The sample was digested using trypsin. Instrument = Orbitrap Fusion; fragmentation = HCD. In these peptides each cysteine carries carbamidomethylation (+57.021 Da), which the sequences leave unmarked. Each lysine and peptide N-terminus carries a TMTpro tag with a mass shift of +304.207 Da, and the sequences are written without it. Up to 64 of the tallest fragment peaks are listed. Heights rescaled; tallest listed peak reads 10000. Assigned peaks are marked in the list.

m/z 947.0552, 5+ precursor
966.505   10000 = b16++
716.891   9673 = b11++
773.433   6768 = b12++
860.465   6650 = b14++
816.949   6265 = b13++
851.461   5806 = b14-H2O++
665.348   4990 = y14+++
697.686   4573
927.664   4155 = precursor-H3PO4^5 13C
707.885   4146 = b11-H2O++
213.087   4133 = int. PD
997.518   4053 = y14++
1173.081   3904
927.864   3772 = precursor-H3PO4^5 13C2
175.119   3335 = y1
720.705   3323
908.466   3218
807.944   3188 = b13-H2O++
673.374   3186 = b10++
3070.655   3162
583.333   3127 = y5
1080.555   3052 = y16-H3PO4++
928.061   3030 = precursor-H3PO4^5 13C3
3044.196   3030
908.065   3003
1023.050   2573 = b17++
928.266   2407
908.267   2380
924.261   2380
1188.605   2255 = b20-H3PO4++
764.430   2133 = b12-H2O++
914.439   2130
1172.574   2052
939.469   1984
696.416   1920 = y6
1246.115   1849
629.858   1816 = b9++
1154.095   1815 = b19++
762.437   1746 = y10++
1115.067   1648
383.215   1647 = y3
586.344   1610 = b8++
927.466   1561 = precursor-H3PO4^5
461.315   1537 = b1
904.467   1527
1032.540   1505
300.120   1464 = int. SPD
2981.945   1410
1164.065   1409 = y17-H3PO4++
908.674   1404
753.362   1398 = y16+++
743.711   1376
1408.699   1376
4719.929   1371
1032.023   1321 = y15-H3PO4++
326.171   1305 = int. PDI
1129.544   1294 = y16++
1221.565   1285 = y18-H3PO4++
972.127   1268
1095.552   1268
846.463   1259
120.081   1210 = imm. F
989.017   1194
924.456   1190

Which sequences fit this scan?
RPPSQSLTSSSLSSPDIFDS(ph)PS(ph)PEEDKEEHISLAHR (very strong, 99%)